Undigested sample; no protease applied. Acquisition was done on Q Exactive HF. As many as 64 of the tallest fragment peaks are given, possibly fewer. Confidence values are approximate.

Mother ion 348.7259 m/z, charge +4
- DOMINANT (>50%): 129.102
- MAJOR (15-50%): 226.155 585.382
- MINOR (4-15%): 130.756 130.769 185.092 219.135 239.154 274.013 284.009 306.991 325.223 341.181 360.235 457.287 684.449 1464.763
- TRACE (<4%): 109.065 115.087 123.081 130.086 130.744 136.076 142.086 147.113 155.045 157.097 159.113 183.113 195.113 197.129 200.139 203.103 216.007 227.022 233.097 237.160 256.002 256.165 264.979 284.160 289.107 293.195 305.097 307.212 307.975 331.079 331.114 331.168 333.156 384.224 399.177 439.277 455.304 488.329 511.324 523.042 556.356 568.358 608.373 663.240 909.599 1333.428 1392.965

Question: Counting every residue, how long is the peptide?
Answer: 13 residues long.

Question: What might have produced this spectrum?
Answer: AKPSVPKVPKGRK
Probability: 0.99

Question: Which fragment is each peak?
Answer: 129.102 y(1)-H2O; 130.086 y(1)-NH3; 147.113 y(1); 183.113 b(2)-NH3; 200.139 b(2); 284.160 PSV internal; 293.195 y(5)++; 325.223 VPK internal; 360.235 y(3); 384.224 b(4); 439.277 PKGR internal; 455.304 y(8)++; 488.329 y(4); 568.358 y(5)-NH3; 585.382 y(5); 608.373 PSVPKV internal; 684.449 y(6); 909.599 y(8)

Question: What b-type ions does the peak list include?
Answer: b2 and b4.

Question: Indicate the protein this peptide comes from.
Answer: Histone H1.10 (H1-10, Q92522), residues 201 to 213.

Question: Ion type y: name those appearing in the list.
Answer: y1, y3, y4, y5, y6 and y8.